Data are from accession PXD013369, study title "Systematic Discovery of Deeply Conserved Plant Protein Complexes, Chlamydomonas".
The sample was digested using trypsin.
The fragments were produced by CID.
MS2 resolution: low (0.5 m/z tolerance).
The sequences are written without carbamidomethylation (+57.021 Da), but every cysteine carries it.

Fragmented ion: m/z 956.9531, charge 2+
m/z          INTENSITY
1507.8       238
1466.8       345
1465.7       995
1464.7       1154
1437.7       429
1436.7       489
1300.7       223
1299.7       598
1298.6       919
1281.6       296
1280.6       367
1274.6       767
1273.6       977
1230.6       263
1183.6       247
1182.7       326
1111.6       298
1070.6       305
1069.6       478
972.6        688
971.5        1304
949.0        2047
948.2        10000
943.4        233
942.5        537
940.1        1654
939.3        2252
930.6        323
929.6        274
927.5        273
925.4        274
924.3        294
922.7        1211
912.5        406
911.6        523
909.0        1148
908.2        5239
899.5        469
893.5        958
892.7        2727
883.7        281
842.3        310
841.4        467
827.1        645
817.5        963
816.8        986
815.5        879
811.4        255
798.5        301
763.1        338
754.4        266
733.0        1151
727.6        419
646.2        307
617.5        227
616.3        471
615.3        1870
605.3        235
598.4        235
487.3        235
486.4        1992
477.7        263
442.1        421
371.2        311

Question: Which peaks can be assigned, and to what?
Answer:
* 615.3 = y6
* 971.5 = y9
* 486.4 = y9++
* 763.1 = y14++
* 798.5 = y15++
* 892.7 = y17++
* 942.5 = b9
* 1298.6 = b12
* 598.4 = y6-NH3
* 754.4 = y7-NH3
* 841.4 = y8-NH3
* 1069.6 = y10-NH3
* 1273.6 = y12-NH3
* 1436.7 = y13-NH3
* 1507.8 = y14-NH3
* 371.2 = b4-H2O
* 442.1 = b5-H2O
* 605.3 = b6-H2O
* 924.3 = b9-H2O
* 1280.6 = b12-H2O
* 948.2 = prec-H2O++
* 616.3 = y6 isotope
* 842.3 = y8-NH3 isotope
* 943.4 = b9 isotope
* 972.6 = y9 isotope
* 1070.6 = y10-NH3 isotope
* 1274.6 = y12-NH3 isotope
* 1299.7 = b12 isotope
* 1437.7 = y13-NH3 isotope

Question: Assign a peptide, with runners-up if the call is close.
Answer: EMGAAYGFDLSRPAANSR
How sure: 99%
Alternative assignments: none in contention